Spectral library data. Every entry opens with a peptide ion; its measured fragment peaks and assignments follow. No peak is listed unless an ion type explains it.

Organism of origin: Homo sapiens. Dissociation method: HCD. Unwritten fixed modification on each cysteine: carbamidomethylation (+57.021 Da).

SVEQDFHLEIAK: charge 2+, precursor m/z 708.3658
BEGIN PEAKS
productMz: 110.072 | i: 40 | ann: imm H;
productMz: 120.082 | i: 33 | ann: imm F;
productMz: 129.103 | i: 40 | ann: y1-H2O;
productMz: 130.087 | i: 11 | ann: y1-NH3;
productMz: 147.113 | i: 25 | ann: y1;
productMz: 159.114 | i: 100 | ann: a2;
productMz: 187.109 | i: 32 | ann: b2;
productMz: 200.141 | i: 10 | ann: y2-H2O;
productMz: 218.152 | i: 33 | ann: y2;
productMz: 331.238 | i: 12 | ann: y3;
productMz: 442.270 | i: 8 | ann: y4-H2O;
productMz: 460.280 | i: 11 | ann: y4;
productMz: 493.279 | i: 9 | ann: int HLEI;
productMz: 573.365 | i: 21 | ann: y5;
productMz: 606.309 | i: 9 | ann: y10-H2O^2;
productMz: 606.811 | i: 21 | ann: y10-NH3^2;
productMz: 615.318 | i: 9 | ann: y10^2;
productMz: 710.423 | i: 20 | ann: y6;
productMz: 857.481 | i: 28 | ann: y7;
productMz: 972.525 | i: 29 | ann: y8;
productMz: 1083.545 | i: 12 | ann: y9-NH3;
productMz: 1085.491 | i: 8 | ann: b9;
productMz: 1100.559 | i: 9 | ann: y9;
productMz: 1198.570 | i: 9 | ann: b10;
productMz: 1229.638 | i: 19 | ann: y10
END PEAKS
Confidence: 99%

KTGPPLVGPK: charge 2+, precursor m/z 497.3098
BEGIN PEAKS
productMz: 129.103 | i: 100 | ann: y1-H2O;
productMz: 130.087 | i: 11 | ann: y1-NH3;
productMz: 147.114 | i: 17 | ann: y1;
productMz: 212.140 | i: 4 | ann: b2-H2O;
productMz: 230.152 | i: 8 | ann: b2;
productMz: 244.168 | i: 12 | ann: y2;
productMz: 301.188 | i: 25 | ann: y3;
productMz: 400.259 | i: 7 | ann: y4;
productMz: 488.309 | i: 31 | ann: p-H2O^2;
productMz: 610.398 | i: 10 | ann: y6;
productMz: 707.447 | i: 21 | ann: y7;
productMz: 764.471 | i: 63 | ann: y8;
productMz: 847.505 | i: 8 | ann: b9;
productMz: 865.517 | i: 73 | ann: y9
END PEAKS
Confidence: 99%

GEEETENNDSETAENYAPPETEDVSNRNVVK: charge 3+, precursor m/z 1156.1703
BEGIN PEAKS
productMz: 102.055 | i: 3 | ann: imm E;
productMz: 136.076 | i: 3 | ann: imm Y;
productMz: 147.113 | i: 3 | ann: y1;
productMz: 159.076 | i: 5 | ann: a2;
productMz: 187.071 | i: 11 | ann: b2;
productMz: 241.082 | i: 1 | ann: int EE-H2O;
productMz: 246.181 | i: 3 | ann: y2;
productMz: 259.092 | i: 4 | ann: int EE;
productMz: 316.113 | i: 4 | ann: b3;
productMz: 630.833 | i: 3 | ann: y11^2;
productMz: 669.276 | i: 4 | ann: int PPETED;
productMz: 743.876 | i: 11 | ann: y13^2;
productMz: 783.402 | i: 4 | ann: y14-H2O^2;
productMz: 783.894 | i: 7 | ann: y14-NH3^2;
productMz: 792.404 | i: 100 | ann: y14^2;
productMz: 816.470 | i: 3 | ann: y7;
productMz: 827.921 | i: 11 | ann: y15^2;
productMz: 915.540 | i: 4 | ann: y8;
productMz: 966.477 | i: 3 | ann: y17^2;
productMz: 1066.519 | i: 3 | ann: y19^2;
productMz: 1117.054 | i: 1 | ann: y20^2;
productMz: 1225.076 | i: 2 | ann: y22^2;
productMz: 1339.612 | i: 3 | ann: y24^2;
productMz: 1396.622 | i: 3 | ann: y25^2;
productMz: 1397.128 | i: 5 | ann: y25^2 iso1;
productMz: 1461.169 | i: 1 | ann: y26^2;
productMz: 1486.738 | i: 2 | ann: y13;
productMz: 1511.658 | i: 2 | ann: y27^2;
productMz: 1566.796 | i: 2 | ann: y14-NH3;
productMz: 1583.803 | i: 10 | ann: y14
END PEAKS
Confidence: 99%

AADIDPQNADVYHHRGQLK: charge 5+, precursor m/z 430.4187
BEGIN PEAKS
productMz: 101.071 | i: 21 | ann: imm Q;
productMz: 110.071 | i: 75 | ann: imm H;
productMz: 115.087 | i: 82 | ann: a2;
productMz: 129.102 | i: 45 | ann: y1-H2O;
productMz: 130.086 | i: 22 | ann: y1-NH3;
productMz: 136.076 | i: 52 | ann: imm Y;
productMz: 143.081 | i: 53 | ann: b2;
productMz: 147.113 | i: 34 | ann: y1;
productMz: 187.071 | i: 19 | ann: int AD;
productMz: 201.123 | i: 97 | ann: int DI-CO;
productMz: 226.118 | i: 34 | ann: int PQ;
productMz: 229.118 | i: 41 | ann: int DI;
productMz: 258.108 | i: 100 | ann: b3;
productMz: 301.127 | i: 19 | ann: int YH;
productMz: 369.724 | i: 29 | ann: y6^2;
productMz: 438.251 | i: 44 | ann: y7^2;
productMz: 486.220 | i: 45 | ann: b5;
productMz: 519.783 | i: 46 | ann: y8^2;
productMz: 569.318 | i: 39 | ann: y9^2;
productMz: 626.832 | i: 47 | ann: y10^2;
productMz: 662.355 | i: 32 | ann: y11^2;
productMz: 738.435 | i: 35 | ann: y6;
productMz: 774.879 | i: 25 | ann: y13-NH3^2;
productMz: 875.486 | i: 20 | ann: y7
END PEAKS
Confidence: 99%